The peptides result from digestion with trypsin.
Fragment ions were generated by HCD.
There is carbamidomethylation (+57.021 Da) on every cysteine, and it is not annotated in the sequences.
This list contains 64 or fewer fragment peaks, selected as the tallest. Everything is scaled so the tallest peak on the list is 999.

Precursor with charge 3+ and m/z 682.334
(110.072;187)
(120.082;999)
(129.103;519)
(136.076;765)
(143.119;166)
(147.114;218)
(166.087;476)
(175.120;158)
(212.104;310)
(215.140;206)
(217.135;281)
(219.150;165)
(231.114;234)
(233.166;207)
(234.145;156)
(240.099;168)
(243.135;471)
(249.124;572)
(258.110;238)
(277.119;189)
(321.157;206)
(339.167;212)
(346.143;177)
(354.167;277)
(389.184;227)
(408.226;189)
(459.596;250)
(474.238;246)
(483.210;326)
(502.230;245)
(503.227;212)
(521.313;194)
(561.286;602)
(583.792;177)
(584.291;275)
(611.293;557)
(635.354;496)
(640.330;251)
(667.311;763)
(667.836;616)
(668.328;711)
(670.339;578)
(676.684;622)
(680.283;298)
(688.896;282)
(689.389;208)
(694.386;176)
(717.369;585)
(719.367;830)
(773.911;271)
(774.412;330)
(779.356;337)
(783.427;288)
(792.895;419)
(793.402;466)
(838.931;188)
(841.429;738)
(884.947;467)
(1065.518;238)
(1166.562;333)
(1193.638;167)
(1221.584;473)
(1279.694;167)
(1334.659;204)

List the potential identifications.
EFSPFGTITSAKVMMEGGR
Probability: 0.99
Alternative assignments: none found

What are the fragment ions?
  120.082 Imm-F
  719.367 y14++
  841.429 y16++
  561.286 y16+++
  249.124 a2
  884.947 y17++
  793.402 y15++ isotope
  792.895 y15++
  779.356 y7
  1166.562 y11
  680.283 y6
  640.330 y12++
  1065.518 y10
  389.184 int(SPFG)
  277.119 b2
  583.792 y11++
  346.143 b3-H2O
  175.120 y1
Probable second peptide in the scan: QELEIVIGDEHISFTTSK, 3+, precursor 682.69. Ions: y1 147.114, y2 234.145, b2 258.110, y6 670.339, y7 783.427, y11 1221.584, y12 1334.659